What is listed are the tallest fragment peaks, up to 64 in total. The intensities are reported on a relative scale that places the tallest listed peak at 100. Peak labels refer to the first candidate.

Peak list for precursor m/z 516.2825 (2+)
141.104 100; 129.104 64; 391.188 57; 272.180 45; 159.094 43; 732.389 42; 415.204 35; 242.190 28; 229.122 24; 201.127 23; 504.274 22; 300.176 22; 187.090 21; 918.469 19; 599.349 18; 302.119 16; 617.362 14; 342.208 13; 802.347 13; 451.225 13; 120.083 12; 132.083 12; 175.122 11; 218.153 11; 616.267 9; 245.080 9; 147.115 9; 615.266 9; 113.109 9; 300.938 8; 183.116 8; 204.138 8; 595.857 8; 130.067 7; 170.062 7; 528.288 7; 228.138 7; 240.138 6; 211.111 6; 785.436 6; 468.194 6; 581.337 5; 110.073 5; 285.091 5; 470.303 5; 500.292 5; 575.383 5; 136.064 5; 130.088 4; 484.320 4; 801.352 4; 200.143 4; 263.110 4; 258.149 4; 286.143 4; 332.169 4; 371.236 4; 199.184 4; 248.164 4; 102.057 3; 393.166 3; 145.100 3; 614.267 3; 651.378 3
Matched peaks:
imm. E: 102.057
imm. W: 159.094
y2-H2O: 245.080
a2: 272.180
b2: 300.176
internal-DII: 342.208
internal-IKE: 371.236
y3: 391.188
b3: 415.204
y7-NH3++: 451.225
internal-DIIK: 470.303
internal-IIKE: 484.320
a4: 500.292
y4: 504.274
b4: 528.288
y5-H2O: 599.349
y5: 617.362
y6: 732.389
y7: 918.469
Potential peptides:
1) IWDIIKED, near certain
Modified residues: none
Precursor error: +16.4 ppm
Explained intensity: 42%
Cleavages seen: 5 of 7
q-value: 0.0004
Protein: Putative HTH-type transcriptional regulator AnsR (BTBSAS_10023, A0A1D2KSM2)
Position in protein: 97-104
Measured neutral mass: 1030.550 Da
Residues whose order the peaks leave open: K6-D8

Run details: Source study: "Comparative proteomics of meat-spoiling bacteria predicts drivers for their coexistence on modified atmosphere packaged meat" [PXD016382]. The sample: material: bacterial cells; medium: meat simulation medium; time: exponential growth phase. Digestion: trypsin. Instrument: Q Exactive HF-X (fragmentation by HCD).